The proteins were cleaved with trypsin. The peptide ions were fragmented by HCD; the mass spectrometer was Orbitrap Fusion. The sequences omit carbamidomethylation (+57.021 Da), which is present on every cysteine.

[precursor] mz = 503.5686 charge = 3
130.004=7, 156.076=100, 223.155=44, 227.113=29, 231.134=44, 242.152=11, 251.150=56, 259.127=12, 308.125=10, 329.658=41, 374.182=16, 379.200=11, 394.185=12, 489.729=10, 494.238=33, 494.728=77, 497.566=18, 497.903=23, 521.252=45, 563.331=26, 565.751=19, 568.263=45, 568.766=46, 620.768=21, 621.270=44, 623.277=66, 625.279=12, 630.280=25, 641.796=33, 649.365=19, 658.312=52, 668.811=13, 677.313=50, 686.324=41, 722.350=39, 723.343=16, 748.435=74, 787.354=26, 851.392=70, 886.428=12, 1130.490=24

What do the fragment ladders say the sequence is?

The 3+ precursor at m/z 503.5686 corresponds to a neutral mass of 1507.684 Da.

The y-ion series, read from the C-terminus, with a start of 19.018 (water plus a proton):
y1 156.076: +137.058 = H
y2 227.113: +71.037 = A
y3 374.182: +147.069 = F
y4 521.252: +147.070 = F
y5 658.312: +137.060 = H
y6 787.354: +129.042 = E
y7 886.428: +99.074 = V
y9 1130.490: +244.062 = a gap consistent with D + E
Mass difference, last y ion to MH+: 378.20 = an unresolved gap

b ions in order from the N-terminus, measured from a proton (1.007):
b2 251.150: +250.143 = a gap consistent with H + L/I
b4 494.238: +243.088 = a gap consistent with D + Q, or E + N, or G + W
b5 623.277: +129.039 = E
b6 722.350: +99.073 = V
b7 851.392: +129.042 = E

Across the two ladders, b 251.150 to the complement of y 1130.490: 128.06 = Q
Across the two ladders, b 494.238 to the complement of y 1130.490: 115.03 = D

Result: [gap 250.143]QDEVEHFFAH, incomplete where a mass is shown.

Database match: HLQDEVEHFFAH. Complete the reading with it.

250.143 Da is HL, whose residues add up to 250.143.
The whole peptide comes to 1507.684 Da, against 1507.684 measured.

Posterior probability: 99%
Explained peaks: 156.076 y1, 227.113 y2, 374.182 y3, 521.252 y4, 658.312 y5, 329.658 y5^2+, 787.354 y6, 394.185 y6^2+, 886.428 y7, 1130.490 y9, 565.751 y9^2+, 686.324 y11^2+, 251.150 b2, 494.238 b4, 623.277 b5, 722.350 b6, 851.392 b7, 494.728 b8^2+, 568.263 b9^2+, 641.796 b10^2+, 677.313 b11^2+, 620.768 y10-H2O^2+, 621.270 y10-NH3^2+, 668.811 b11-NH3^2+, 223.155 a2, 497.566 p-H2O^3+, 242.152 internal-LQ, 497.903 p-H2O^3+ isotope, 568.766 b9^2+ isotope